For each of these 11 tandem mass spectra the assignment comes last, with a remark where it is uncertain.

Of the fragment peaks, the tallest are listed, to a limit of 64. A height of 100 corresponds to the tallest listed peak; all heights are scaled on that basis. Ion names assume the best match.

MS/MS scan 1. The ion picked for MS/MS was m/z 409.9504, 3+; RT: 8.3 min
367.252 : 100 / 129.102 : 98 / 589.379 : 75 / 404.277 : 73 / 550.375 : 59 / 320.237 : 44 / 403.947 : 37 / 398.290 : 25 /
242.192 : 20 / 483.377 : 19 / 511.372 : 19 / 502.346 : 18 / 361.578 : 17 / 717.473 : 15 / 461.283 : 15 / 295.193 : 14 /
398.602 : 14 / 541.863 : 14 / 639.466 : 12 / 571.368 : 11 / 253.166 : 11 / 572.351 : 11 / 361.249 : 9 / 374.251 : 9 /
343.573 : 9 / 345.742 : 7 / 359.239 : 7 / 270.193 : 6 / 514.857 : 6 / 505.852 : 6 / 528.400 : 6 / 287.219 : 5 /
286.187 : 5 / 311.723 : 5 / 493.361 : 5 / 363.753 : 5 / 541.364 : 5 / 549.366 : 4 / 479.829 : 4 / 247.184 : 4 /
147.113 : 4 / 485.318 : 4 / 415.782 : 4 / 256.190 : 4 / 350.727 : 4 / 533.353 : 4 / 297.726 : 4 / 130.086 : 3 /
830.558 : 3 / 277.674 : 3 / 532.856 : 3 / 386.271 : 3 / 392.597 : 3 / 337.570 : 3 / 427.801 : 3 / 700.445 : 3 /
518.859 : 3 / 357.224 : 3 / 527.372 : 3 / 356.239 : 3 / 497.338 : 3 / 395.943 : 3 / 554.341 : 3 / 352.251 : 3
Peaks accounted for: {"y1": 147.11, "y3": 374.25, "y4": 502.35, "y5": 589.38, "y5(2+)": 295.19, "y6": 717.47, "y6(2+)": 359.24, "y7": 830.56, "y7(2+)": 415.78, "y8(2+)": 479.83, "b2": 270.19, "b3": 398.29, "b4": 511.37, "b4(2+)": 256.19, "b5": 639.47, "b5(2+)": 320.24, "b6(2+)": 363.75, "b7(2+)": 427.80, "b8(2+)": 505.85, "y1-H2O": 129.10, "y1-NH3": 130.09, "y3-H2O": 356.24, "y3-NH3": 357.22, "y4-NH3": 485.32, "y5-H2O": 571.37, "y5-NH3": 572.35, "y5-H2O(2+)": 286.19, "y6-NH3": 700.45, "y6-NH3(2+)": 350.73, "y9-NH3(2+)": 549.37, "b2-NH3": 253.17, "b4-H2O": 493.36, "b4-H2O(2+)": 247.18, "b5-NH3(2+)": 311.72, "b8-NH3(2+)": 497.34, "b9-NH3(2+)": 532.86, "a4": 483.38, "precursor-H2O(3+)": 403.95, "precursor-NH3(3+)": 404.28}
Likeliest peptide: LRKIKSKRAK (prob. 0.99)

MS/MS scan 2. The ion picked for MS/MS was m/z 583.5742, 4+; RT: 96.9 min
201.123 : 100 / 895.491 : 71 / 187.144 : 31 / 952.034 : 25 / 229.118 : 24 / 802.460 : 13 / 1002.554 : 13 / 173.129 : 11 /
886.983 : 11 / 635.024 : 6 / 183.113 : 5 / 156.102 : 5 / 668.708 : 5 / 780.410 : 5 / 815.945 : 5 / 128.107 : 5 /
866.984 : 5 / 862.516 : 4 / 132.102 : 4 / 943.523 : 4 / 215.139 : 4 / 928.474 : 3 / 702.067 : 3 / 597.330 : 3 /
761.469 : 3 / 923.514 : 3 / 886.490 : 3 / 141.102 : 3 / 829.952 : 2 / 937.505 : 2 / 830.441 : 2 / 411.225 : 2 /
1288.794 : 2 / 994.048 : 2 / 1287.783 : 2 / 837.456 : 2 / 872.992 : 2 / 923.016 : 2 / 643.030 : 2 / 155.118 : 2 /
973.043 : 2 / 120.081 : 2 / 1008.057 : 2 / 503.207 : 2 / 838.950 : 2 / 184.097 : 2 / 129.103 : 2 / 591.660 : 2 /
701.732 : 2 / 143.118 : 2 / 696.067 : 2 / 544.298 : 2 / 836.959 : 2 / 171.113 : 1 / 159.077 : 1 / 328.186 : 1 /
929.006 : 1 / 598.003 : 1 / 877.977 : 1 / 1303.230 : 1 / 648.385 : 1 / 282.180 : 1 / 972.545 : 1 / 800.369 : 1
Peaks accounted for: {"y1": 132.10, "y5": 648.39, "y6": 761.47, "y7": 862.52, "y11": 1287.78, "y13(2+)": 802.46, "y14(2+)": 866.98, "y15(2+)": 895.49, "y15(3+)": 597.33, "y16(2+)": 952.03, "y16(3+)": 635.02, "y17(2+)": 1002.55, "y17(3+)": 668.71, "y18(3+)": 701.73, "b2": 229.12, "b3": 328.19, "b17(2+)": 994.05, "y15-H2O(2+)": 886.49, "y15-NH3(2+)": 886.98, "y16-NH3(2+)": 943.52, "b4-H2O": 411.23, "a2": 201.12, "internal IG-CO": 143.12, "internal IG": 171.11, "internal TI-CO": 187.14, "internal TI": 215.14, "internal GEC[Carbamidomethyl]R": 503.21, "imm. F": 120.08, "y18(3+)+i": 702.07, "y11+i": 1288.79}
Likeliest peptide: DIVTIGEC[Carbamidomethyl]RPLSKTIRFNVL (prob. 0.99)

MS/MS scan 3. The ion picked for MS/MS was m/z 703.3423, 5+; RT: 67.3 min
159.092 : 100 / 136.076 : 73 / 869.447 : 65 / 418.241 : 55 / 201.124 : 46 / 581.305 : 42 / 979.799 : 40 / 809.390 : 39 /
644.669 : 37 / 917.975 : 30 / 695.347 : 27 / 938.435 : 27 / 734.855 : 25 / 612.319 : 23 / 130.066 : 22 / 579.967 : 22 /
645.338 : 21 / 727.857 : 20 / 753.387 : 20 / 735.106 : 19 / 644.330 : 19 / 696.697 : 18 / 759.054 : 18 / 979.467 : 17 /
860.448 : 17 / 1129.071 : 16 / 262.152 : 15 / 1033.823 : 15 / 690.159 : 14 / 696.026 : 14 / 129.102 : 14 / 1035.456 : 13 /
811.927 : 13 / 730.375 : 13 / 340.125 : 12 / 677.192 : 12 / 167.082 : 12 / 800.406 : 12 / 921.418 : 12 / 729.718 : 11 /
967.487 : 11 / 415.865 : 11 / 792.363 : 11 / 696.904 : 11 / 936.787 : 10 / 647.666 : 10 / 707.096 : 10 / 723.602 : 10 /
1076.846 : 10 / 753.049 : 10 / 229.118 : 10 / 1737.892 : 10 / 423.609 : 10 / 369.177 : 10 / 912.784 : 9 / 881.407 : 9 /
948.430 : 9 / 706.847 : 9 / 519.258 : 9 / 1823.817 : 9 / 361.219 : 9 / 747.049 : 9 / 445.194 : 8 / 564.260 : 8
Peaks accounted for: {"y2": 262.15, "y3": 361.22, "y4": 418.24, "y5": 581.31, "y6": 695.35, "y7": 809.39, "y8": 938.44, "b2": 229.12, "b6": 644.33, "b14(2+)": 811.93, "b15": 1737.89, "b15(2+)": 869.45, "b15(3+)": 579.97, "b16(2+)": 917.98, "b16(3+)": 612.32, "b17(3+)": 644.67, "b19(3+)": 696.03, "b20(3+)": 729.72, "y7-NH3": 792.36, "y8-NH3": 921.42, "y9-NH3": 1035.46, "b4-H2O": 369.18, "b15-H2O(2+)": 860.45, "b21-NH3(2+)": 1129.07, "a2": 201.12, "imm. Y": 136.08, "imm. W": 159.09, "b6+i": 645.34}
Likeliest peptide: DLSAKEPLYGKRTYDPPPGTSWNENNYGVRS with an M+1 precursor (prob. 0.85); DLSAKEPLYGKRTYDPPPGTSWN[Deamidated]ENNYGVRS (prob. 0.10)
A deamidated peptide is hard to tell from a heavier isotope of the unmodified one.

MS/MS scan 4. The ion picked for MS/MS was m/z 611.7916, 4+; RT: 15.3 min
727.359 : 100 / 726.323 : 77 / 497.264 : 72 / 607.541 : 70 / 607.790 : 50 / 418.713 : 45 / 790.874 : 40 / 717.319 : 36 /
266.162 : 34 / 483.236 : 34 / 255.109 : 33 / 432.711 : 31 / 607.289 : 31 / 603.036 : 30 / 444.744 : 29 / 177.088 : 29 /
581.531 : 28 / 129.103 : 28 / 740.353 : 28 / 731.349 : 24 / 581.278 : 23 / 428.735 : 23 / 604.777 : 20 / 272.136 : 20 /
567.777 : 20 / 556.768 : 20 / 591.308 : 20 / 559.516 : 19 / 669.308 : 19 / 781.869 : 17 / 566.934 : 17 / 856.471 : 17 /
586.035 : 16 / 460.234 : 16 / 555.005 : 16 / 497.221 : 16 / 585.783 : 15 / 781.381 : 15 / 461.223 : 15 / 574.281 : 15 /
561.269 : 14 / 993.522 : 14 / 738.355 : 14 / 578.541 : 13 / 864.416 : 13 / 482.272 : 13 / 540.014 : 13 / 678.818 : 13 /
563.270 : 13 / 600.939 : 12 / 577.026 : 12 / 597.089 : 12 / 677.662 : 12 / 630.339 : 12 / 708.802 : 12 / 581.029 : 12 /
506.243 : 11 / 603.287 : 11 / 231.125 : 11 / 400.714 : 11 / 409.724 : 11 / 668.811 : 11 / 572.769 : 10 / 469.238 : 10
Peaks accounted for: {"y2": 177.09, "y6": 591.31, "y8": 856.47, "y8(2+)": 428.74, "y9": 993.52, "y9(2+)": 497.26, "y14(2+)": 740.35, "y15(2+)": 790.87, "b2": 272.14, "b4": 482.27, "b6": 727.36, "b7": 864.42, "b7(2+)": 432.71, "b8(2+)": 483.24, "b11(2+)": 604.78, "b12(2+)": 668.81, "b13(2+)": 726.32, "y6-NH3": 574.28, "y14-H2O(2+)": 731.35, "y15-H2O(2+)": 781.87, "b2-NH3": 255.11, "b13-H2O(2+)": 717.32, "precursor-H2O(4+)": 607.29, "precursor-NH3(4+)": 607.54, "internal HK": 266.16, "precursor-NH3(4+)+i": 607.79}
Likeliest peptide: DRPLMNHTGGEQN[Deamidated]HKHKTGQAS (prob. 0.95)

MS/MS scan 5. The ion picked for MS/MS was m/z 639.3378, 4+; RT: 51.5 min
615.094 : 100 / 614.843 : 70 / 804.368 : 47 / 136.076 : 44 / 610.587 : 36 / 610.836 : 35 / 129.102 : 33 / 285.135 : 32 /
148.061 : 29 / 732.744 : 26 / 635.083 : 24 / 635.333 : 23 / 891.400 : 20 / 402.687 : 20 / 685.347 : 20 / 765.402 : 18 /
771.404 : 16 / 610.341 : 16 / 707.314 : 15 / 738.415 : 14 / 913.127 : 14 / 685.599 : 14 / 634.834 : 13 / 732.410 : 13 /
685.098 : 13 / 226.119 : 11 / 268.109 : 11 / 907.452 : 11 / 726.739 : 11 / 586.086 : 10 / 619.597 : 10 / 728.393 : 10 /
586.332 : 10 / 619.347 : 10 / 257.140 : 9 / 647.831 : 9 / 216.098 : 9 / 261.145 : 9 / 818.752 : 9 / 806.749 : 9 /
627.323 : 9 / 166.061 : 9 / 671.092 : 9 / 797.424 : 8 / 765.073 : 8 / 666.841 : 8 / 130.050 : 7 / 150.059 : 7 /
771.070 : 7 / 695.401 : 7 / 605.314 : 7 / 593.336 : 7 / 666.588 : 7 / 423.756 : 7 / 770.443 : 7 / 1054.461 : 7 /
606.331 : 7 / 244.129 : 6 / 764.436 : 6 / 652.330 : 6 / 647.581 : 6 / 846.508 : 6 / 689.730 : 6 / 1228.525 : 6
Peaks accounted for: {"y1": 148.06, "y2": 261.15, "y7": 846.51, "y7(2+)": 423.76, "y19(3+)": 771.07, "b2": 244.13, "b6": 728.39, "b19(3+)": 765.40, "y1-H2O": 130.05, "b2-H2O": 226.12, "precursor-H3PO4(4+)": 614.84, "precursor-H2O(4+)": 634.83, "precursor-NH3(4+)": 635.08, "precursor-H3PO4(4+)+i": 615.09, "precursor-NH3(4+)+i": 635.33, "y19(3+)+i": 771.40}
Likeliest peptide: DKENKIKRASS[Phospho]LEELSRTKIE (prob. 0.45); DKENKIKRAS[Phospho]SLEELSRTKIE (prob. 0.40)
Positional isomers that this scan does not fully resolve.

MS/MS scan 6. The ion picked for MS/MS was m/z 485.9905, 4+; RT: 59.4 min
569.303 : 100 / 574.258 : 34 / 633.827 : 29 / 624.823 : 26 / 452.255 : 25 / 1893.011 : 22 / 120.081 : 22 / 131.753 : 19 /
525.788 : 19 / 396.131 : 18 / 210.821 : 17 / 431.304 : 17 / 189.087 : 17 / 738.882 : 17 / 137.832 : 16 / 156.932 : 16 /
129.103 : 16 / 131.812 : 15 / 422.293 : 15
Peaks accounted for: {"y8(2+)": 452.26, "y9(2+)": 525.79, "y10(2+)": 569.30, "y11(2+)": 633.83, "b6": 574.26, "y11-H2O(2+)": 624.82, "imm. F": 120.08}
Likeliest peptide: GSRGTDTESFVSRLRSEG (prob. 0.90)

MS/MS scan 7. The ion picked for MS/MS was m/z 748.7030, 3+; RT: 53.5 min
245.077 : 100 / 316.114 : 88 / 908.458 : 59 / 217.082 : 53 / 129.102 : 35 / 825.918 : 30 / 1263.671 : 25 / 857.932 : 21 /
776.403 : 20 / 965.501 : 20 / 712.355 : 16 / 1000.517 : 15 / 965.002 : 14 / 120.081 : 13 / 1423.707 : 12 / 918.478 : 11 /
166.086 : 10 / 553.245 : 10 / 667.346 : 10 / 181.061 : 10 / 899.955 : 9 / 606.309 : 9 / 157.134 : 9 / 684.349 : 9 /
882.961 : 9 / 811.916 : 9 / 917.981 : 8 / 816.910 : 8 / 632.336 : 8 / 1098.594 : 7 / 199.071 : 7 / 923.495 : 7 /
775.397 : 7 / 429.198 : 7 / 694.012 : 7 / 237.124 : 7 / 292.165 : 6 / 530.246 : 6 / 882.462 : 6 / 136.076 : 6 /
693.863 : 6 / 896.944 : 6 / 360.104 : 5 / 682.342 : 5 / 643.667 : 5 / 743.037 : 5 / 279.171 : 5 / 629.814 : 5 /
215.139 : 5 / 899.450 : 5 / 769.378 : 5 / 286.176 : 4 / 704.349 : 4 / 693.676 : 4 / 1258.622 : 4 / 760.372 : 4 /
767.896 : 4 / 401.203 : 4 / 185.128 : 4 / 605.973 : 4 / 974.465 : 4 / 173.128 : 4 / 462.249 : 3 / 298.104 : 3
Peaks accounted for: {"y1": 166.09, "y2": 279.17, "y8": 923.50, "y8(2+)": 462.25, "y11": 1263.67, "y11(2+)": 632.34, "y12": 1423.71, "y12(2+)": 712.36, "y13(2+)": 776.40, "y14(2+)": 857.93, "y15(2+)": 908.46, "y16(2+)": 965.00, "y16(3+)": 643.67, "y17(2+)": 1000.52, "y17(3+)": 667.35, "b2": 245.08, "b3": 316.11, "b4": 429.20, "b5": 530.25, "y15-H2O(2+)": 899.45, "b3-H2O": 298.10, "b17-H2O(2+)": 974.47, "a2": 217.08, "a4": 401.20, "internal AI-CO": 157.13, "internal AI": 185.13, "internal IT": 215.14, "internal AIT": 286.18, "internal YK": 292.17, "internal TYKC[Carbamidomethyl]": 553.25, "imm. F": 120.08, "imm. Y": 136.08, "y15-H2O(2+)+i": 899.96, "y16(2+)+i": 965.50}
Likeliest peptide: DEAITYKC[Carbamidomethyl]PKDREGKSSLF (prob. 0.99)

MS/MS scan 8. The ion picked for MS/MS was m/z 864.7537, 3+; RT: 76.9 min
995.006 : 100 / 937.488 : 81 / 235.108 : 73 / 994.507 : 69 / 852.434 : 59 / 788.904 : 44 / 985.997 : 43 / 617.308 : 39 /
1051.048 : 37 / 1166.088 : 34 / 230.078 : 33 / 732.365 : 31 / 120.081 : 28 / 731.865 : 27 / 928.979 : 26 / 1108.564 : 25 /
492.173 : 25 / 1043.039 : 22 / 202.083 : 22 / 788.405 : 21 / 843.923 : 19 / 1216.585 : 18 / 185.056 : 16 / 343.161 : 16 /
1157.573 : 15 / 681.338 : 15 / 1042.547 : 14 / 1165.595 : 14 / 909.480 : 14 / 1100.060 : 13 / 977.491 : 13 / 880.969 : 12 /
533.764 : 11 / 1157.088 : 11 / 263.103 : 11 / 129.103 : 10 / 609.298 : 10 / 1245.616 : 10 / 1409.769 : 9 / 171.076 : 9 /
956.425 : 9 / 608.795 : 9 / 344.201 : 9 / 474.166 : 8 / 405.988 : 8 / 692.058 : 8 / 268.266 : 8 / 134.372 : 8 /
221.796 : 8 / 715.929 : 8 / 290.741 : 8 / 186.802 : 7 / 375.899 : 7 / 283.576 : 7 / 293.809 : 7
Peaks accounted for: {"y12(2+)": 617.31, "y13(2+)": 681.34, "y14(2+)": 731.87, "y15(2+)": 788.41, "y16(2+)": 852.43, "y18(2+)": 937.49, "y19(2+)": 994.51, "y20(2+)": 1051.05, "y21(2+)": 1108.56, "y22(2+)": 1165.60, "b2": 263.10, "b4": 492.17, "y12-NH3": 1216.59, "y12-NH3(2+)": 608.80, "y16-NH3(2+)": 843.92, "y18-NH3(2+)": 928.98, "y19-NH3(2+)": 986.00, "y20-NH3(2+)": 1042.55, "y21-NH3(2+)": 1100.06, "b4-H2O": 474.17, "a2": 235.11, "internal NN[Deamidated]-CO": 202.08, "internal NN[Deamidated]": 230.08, "internal NN[Deamidated]I": 343.16, "imm. F": 120.08, "y12-NH3(2+)+i": 609.30, "y14(2+)+i": 732.37, "y19(2+)+i": 995.01, "y22(2+)+i": 1166.09}
Likeliest peptide: DFNN[Deamidated]INGLQLTQPATQGGYGGRRN (prob. 0.90)

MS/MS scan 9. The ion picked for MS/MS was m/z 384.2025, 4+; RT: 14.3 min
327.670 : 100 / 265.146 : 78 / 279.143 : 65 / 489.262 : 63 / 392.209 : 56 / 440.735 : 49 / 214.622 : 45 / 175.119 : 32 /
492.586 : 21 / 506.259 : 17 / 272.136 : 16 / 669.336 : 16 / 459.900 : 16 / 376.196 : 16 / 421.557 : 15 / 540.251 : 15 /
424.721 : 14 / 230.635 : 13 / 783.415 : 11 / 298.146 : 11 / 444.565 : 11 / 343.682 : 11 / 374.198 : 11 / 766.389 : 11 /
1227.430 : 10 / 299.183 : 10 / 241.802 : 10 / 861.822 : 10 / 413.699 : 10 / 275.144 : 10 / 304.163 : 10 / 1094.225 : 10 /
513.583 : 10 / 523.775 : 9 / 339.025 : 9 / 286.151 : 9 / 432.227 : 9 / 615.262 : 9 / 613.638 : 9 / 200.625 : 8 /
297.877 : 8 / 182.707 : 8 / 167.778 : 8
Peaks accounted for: {"y1": 175.12, "y2": 304.16, "y3(2+)": 230.64, "y5(2+)": 343.68, "y6": 783.42, "y6(2+)": 392.21, "y7(2+)": 440.74, "y8(2+)": 489.26, "y10(3+)": 421.56, "y11(3+)": 459.90, "b2": 272.14, "b3(2+)": 214.62, "b4(2+)": 279.14, "b5(2+)": 327.67, "b6(2+)": 376.20, "b7(2+)": 424.72, "y2-H2O": 286.15, "y5-NH3": 669.34, "y6-NH3": 766.39, "b4-NH3": 540.25}
Likeliest peptide: RDREPPPPERER (prob. 0.99)

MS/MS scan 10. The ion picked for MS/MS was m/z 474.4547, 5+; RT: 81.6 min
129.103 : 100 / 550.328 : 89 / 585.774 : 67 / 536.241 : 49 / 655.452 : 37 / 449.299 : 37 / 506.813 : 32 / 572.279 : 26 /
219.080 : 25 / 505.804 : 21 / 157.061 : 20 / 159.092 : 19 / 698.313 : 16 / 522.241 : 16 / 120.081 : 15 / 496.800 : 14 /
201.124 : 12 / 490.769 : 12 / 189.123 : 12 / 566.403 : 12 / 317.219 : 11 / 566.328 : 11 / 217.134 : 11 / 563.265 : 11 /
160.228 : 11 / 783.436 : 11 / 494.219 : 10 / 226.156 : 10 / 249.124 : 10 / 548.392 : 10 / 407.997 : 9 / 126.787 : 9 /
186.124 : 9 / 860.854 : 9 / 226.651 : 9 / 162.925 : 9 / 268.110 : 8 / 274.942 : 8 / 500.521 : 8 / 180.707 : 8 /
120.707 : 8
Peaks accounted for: {"y2": 189.12, "y3": 317.22, "y6": 655.45, "y9(2+)": 449.30, "y10(2+)": 506.81, "y11(2+)": 550.33, "b5": 698.31, "b8(2+)": 536.24, "b9(2+)": 585.77, "b4-H2O": 494.22, "a2": 219.08, "internal GK": 186.12, "internal KP": 226.16, "internal PKIKV": 566.40, "imm. F": 120.08, "imm. W": 159.09}
Likeliest peptide: DMKHWPFEVVSDGGKPKIKVA (prob. 0.90)

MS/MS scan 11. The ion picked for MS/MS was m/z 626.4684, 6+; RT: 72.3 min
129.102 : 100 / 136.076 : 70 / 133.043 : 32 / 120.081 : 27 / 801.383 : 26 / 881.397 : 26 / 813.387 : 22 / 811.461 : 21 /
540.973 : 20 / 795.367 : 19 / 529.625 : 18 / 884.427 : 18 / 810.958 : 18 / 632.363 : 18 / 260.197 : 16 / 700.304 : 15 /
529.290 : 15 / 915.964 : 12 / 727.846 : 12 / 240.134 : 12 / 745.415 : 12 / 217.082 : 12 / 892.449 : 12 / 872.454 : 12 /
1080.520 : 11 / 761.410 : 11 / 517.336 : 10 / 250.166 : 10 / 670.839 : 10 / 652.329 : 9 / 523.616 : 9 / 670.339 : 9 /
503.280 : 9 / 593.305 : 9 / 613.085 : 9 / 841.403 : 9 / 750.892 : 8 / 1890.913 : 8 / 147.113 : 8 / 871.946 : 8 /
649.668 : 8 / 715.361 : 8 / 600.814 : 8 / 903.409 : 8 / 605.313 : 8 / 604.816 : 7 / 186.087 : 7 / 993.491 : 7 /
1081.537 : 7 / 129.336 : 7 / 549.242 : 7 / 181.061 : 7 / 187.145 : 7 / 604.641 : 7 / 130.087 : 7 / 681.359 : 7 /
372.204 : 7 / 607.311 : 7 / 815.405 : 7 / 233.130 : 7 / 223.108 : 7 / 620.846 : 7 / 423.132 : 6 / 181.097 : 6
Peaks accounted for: {"y1": 147.11, "y2": 260.20, "y4": 517.34, "y5": 632.36, "y6": 761.41, "y7": 892.45, "y8": 993.49, "y9": 1080.52, "y10(2+)": 604.82, "y11(2+)": 670.34, "y12(2+)": 727.85, "y13(2+)": 801.38, "y14(2+)": 881.40, "b12(2+)": 715.36, "b13(2+)": 750.89, "b15(2+)": 871.95, "y1-H2O": 129.10, "y1-NH3": 130.09, "y4-H2O(2+)": 250.17, "y6-H2O(2+)": 372.20, "b7-H2O": 841.40, "a2": 217.08, "internal C[Carbamidomethyl]FN[Deamidated]": 423.13, "imm. F": 120.08, "imm. C(cam)": 133.04, "imm. Y": 136.08, "y10(2+)+i": 605.31, "y11(2+)+i": 670.84, "b15(2+)+i": 872.45}
Likeliest peptide: DEKQKETIQSKNALESYC[Carbamidomethyl]FN[Deamidated]MKSTMEDEKLK (prob. 0.95)

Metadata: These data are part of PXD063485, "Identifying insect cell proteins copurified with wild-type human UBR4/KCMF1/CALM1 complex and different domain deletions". Source organism: Trichoplusia ni. The sample: strain: High Five cells; material: purified recombinant human UBR4/KCMF1/CALM1 complex with copurified insect proteins; extract: HisTrap affinity and size-exclusion purification. Digestion: Asp-N. Mass spectrometer Orbitrap Exploris 480, fragmentation HCD.